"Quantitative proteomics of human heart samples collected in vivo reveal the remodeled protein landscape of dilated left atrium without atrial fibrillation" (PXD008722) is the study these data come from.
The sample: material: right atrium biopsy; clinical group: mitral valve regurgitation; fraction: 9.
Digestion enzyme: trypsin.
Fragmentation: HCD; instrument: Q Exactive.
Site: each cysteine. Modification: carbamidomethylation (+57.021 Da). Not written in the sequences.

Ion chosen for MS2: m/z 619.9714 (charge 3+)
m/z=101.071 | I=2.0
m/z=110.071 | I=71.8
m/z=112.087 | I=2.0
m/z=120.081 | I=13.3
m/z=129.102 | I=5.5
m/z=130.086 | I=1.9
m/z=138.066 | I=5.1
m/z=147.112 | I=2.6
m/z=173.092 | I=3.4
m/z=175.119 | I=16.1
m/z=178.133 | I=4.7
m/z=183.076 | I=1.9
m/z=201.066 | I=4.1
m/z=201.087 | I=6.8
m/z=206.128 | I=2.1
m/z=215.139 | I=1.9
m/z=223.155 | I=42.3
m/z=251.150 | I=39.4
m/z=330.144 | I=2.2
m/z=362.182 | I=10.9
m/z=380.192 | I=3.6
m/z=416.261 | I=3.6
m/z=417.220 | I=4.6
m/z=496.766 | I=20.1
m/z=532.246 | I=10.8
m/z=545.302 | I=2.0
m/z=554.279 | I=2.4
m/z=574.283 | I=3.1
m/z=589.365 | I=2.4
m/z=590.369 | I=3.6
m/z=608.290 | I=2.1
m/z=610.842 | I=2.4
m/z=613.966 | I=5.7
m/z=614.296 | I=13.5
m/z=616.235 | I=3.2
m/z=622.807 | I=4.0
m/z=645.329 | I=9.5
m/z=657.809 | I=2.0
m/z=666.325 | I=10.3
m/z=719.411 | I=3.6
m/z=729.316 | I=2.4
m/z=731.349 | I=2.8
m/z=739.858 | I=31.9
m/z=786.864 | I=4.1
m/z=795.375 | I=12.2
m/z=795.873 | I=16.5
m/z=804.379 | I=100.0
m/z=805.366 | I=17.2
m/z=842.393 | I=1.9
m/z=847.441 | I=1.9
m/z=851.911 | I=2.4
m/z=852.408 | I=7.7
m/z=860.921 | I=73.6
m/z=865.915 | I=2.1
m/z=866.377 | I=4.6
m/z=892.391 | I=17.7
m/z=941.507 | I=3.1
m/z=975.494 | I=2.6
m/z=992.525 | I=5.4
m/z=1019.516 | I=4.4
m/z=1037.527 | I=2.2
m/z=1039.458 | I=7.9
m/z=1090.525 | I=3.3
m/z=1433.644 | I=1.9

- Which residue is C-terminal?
  R (arginine).

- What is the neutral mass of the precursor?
  1856.892 Da = 3 × (m/z − 1.00728).

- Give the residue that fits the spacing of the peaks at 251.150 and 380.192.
  Observed difference: 129.042. Matching residue: glutamate (E). Residue mass: 129.043.

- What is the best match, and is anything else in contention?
  HLEFSHDQYRELQR
Estimated confidence: 99%

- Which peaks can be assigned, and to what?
  101.071 is Q immonium; 110.071 is H immonium; 112.087 is R-NH3 immonium; 120.081 is F immonium; 175.119 is y1; 223.155 is a2; 251.150 is b2; 362.182 is b3-H2O; 380.192 is b3; 416.261 is y3; 496.766 is y7^2; 545.302 is y4; 554.279 is y8^2; 574.283 is y13^3; 613.966 is precursor-H2O^3; 614.296 is b5; 622.807 is y9^2; 657.809 is y10-NH3^2; 666.325 is y10^2; 731.349 is y11-NH3^2; 739.858 is y11^2; 795.375 is y12-H2O^2; 795.873 is y12-NH3^2; 804.379 is y12^2; 842.393 is b13^2; 847.441 is y6-NH3; 851.911 is y13-H2O^2; 852.408 is y13-NH3^2; 860.921 is y13^2; 866.377 is b7; 975.494 is y7-NH3; 992.525 is y7; 1090.525 is y8-NH3